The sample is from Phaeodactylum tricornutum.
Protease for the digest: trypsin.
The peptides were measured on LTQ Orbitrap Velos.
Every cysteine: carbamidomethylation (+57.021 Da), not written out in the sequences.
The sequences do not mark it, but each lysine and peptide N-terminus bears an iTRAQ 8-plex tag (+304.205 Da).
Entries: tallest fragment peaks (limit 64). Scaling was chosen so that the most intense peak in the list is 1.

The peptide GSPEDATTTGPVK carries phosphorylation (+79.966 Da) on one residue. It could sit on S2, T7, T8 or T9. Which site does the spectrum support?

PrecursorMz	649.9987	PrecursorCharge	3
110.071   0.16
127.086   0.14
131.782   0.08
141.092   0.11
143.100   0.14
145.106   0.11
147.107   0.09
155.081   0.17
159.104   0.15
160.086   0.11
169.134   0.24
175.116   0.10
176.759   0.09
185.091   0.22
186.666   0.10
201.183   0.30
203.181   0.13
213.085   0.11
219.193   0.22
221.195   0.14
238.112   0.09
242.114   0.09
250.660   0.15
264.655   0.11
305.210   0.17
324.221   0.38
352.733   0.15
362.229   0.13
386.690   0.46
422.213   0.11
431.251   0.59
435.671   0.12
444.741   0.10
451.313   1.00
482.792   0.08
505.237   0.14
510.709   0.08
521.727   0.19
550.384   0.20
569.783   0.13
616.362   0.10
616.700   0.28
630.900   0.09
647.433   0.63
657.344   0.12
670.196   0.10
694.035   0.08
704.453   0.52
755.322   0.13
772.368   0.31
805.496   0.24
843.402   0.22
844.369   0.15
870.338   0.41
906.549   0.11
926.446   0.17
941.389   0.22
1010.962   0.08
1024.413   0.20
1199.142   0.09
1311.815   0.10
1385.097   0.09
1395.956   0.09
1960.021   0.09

The evidence from b4 at 755.322, b5 at 870.338 and b6 at 941.389 fits S2 and not T7. Putting the modification on S2 matches b4 at 755.322, b5 at 870.338 and b6 at 941.389; putting it on T8 does not. S2 accounts for y5 at 805.496, b5 at 870.338 and b6 at 941.389, which T9 cannot do. The modification is on S2: GS[+79.9663]PEDATTTGPVK.

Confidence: 99%
Interpreted peaks: [(127.086, "internal GP-CO"), (155.081, "internal GP"), (305.210, "tag ion"), (324.221, "y3(2+)"), (352.733, "y4(2+)"), (362.229, "b1"), (431.251, "b2-H3PO4"), (451.313, "y1"), (550.384, "y2"), (647.433, "y3"), (657.344, "b4-H3PO4"), (704.453, "y4"), (755.322, "b4"), (772.368, "b5-H3PO4"), (805.496, "y5"), (843.402, "b6-H3PO4"), (870.338, "b5"), (906.549, "y6"), (941.389, "b6"), (1024.413, "b7-H2O")]